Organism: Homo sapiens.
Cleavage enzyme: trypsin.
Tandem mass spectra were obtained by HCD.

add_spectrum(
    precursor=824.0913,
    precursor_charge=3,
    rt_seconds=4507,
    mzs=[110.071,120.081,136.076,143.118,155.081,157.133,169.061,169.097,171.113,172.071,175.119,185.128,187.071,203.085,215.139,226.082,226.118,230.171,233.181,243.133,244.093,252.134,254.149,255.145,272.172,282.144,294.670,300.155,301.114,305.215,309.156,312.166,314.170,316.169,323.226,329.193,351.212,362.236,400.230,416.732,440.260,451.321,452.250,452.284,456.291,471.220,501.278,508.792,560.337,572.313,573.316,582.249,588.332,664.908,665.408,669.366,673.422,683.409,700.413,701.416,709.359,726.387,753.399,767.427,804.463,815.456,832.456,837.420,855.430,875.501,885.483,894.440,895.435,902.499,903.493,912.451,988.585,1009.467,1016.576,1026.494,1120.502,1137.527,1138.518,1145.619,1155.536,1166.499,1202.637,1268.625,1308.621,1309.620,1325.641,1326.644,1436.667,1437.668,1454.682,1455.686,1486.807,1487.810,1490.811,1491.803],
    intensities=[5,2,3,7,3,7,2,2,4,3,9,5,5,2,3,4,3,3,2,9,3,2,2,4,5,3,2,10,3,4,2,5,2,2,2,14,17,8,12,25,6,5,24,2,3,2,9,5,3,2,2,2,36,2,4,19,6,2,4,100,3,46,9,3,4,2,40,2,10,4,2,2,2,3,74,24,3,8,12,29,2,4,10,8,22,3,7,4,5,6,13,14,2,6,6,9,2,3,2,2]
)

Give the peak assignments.
143.118,internal-GL-CO
155.081,internal-GP
157.133,internal-AI-CO
169.061,internal-EG-H2O
169.097,internal-PA
171.113,internal-GL
172.071,internal-NG
175.119,y1
185.128,internal-AI
187.071,internal-EG
203.085,internal-MA
215.139,internal-EL-CO
226.082,internal-EN-H2O
226.118,internal-GPA
243.133,internal-EL
244.093,internal-EN
255.145,y2-NH3
272.172,y2
282.144,internal-IEG-H2O
300.155,internal-IEG
301.114,internal-ENG
305.215,tag ion
312.166,y3-NH3
314.170,internal-AIE
316.169,internal-LMA
329.193,y3
362.236,b1
400.230,y4
501.278,y5
560.337,a3
572.313,y6
588.332,b3
669.366,y7
673.422,a4
683.409,b4-H2O
701.416,b4
709.359,y8-NH3
726.387,y8
804.463,a5
832.456,b5
837.420,y9-H2O
855.430,y9
875.501,a6
885.483,b6-H2O
894.440,y10-H2O
895.435,y10-NH3
903.493,b6
912.451,y10
988.585,a7
1009.467,y11-NH3
1016.576,b7
1026.494,y11
1137.527,y12-H2O
1138.518,y12-NH3
1145.619,b8
1155.536,y12
1202.637,b9
1268.625,y13
1308.621,y14-NH3
1309.620,y14-NH3 iso1
1325.641,y14
1326.644,y14 iso1
1436.667,y15-H2O
1437.668,y15-NH3
1454.682,y15
1455.686,y15 iso1

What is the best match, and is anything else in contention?
[+304.2071]-GPELMAIEGLENGEGPATAGPR - very strong, 99%

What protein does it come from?
Caskin-2 (CASKIN2, Q8WXE0), residues 642 to 663.

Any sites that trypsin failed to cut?
The peptide contains none.

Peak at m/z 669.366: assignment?
For m/z 669.366, the assignment is y7: the last 7 residues (PATAGPR), charge 1+.